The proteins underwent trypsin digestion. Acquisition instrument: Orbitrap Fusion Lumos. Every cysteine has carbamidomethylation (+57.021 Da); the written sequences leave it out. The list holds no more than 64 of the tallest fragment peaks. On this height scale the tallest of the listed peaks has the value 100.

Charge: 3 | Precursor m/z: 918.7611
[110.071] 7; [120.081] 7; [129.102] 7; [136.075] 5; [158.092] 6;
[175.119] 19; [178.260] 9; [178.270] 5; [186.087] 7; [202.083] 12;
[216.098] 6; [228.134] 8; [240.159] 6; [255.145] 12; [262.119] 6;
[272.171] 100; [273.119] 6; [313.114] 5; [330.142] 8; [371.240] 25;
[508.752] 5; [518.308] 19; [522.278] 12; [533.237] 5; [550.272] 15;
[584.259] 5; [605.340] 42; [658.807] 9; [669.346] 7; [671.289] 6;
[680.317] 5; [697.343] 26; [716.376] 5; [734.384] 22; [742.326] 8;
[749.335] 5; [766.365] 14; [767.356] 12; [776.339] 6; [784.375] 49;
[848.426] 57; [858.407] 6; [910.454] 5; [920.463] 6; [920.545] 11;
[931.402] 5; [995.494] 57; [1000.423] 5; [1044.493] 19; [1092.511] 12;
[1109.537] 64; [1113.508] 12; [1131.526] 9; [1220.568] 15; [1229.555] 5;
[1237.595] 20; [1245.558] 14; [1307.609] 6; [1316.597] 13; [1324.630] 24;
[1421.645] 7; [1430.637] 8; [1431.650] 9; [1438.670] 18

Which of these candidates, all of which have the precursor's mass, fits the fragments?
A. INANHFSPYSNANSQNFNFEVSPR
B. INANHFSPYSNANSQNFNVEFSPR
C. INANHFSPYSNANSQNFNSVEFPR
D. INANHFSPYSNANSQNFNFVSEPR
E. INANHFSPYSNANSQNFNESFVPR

Answer E: INANHFSPYSNANSQNFNESFVPR. b and y ion matches: 19 for A, 19 for B, 19 for C, 19 for D and 22 for E.

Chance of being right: 99%
Identified fragments: 110.071 immonium H; 120.081 immonium F; 136.075 immonium Y; 158.092 y1-NH3; 175.119 y1; 186.087 int NA; 202.083 int SN; 216.098 int SQ; 228.134 b2; 255.145 y2-NH3; 262.119 int NF; 272.171 y2; 273.119 int SNA; 330.142 int NSQ; 371.240 y3; 518.308 y4; 522.278 a5; 533.237 int PYSNA; 550.272 b5; 605.340 y5; 658.807 b12++; 669.346 a6; 680.317 b6-NH3; 697.343 b6; 716.376 y6-H2O; 734.384 y6; 766.365 b7-H2O; 784.375 b7; 848.426 y7; 995.494 y8; 1044.493 b9; 1092.511 y9-NH3; 1109.537 y9; 1113.508 b10-H2O; 1131.526 b10; 1220.568 y10-NH3; 1237.595 y10; 1245.558 b11; 1307.609 y11-NH3; 1316.597 b12; 1324.630 y11; 1421.645 y12-NH3; 1430.637 b13; 1431.650 b13 isotope; 1438.670 y12